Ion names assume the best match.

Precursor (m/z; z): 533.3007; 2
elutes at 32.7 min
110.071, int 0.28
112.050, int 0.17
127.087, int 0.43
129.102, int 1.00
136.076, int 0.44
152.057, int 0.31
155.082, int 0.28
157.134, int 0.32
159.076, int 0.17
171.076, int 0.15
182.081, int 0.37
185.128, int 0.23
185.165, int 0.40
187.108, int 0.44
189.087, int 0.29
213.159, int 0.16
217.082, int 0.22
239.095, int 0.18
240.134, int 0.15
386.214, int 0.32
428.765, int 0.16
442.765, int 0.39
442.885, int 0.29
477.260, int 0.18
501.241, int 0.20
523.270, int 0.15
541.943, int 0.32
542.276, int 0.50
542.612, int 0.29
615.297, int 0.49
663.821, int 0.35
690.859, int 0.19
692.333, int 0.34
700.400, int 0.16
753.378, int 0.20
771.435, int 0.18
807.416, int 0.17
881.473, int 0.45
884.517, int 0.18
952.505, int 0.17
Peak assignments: 182.081 y1 +Y, 753.378 y6, 881.473 y7 +K, 952.505 y8 +A, 185.128 b2 +LA, 884.517 b8, 442.765 b8++, 157.134 a2, 136.076 imm Y
Putative peptide: LAKKLNSEY
Chance of being right: 0.99
PTMs: none
Formula: C48H80N12O15
Theoretical neutral mass: 1064.5866 Da
Bond coverage: 4 of 8
Protein's organism: Homo sapiens
Stretches of unproven order: K4-E8

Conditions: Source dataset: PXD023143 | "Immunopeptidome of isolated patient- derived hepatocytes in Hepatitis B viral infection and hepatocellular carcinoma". Sampled organism(s): Homo sapiens. Conditions of this sample: extract: HLA-I bound peptides (immunoprecipitation). Proteolytic digestion was not part of the sample preparation. The instrument in this experiment was Orbitrap Fusion Lumos; ions were fragmented by HCD.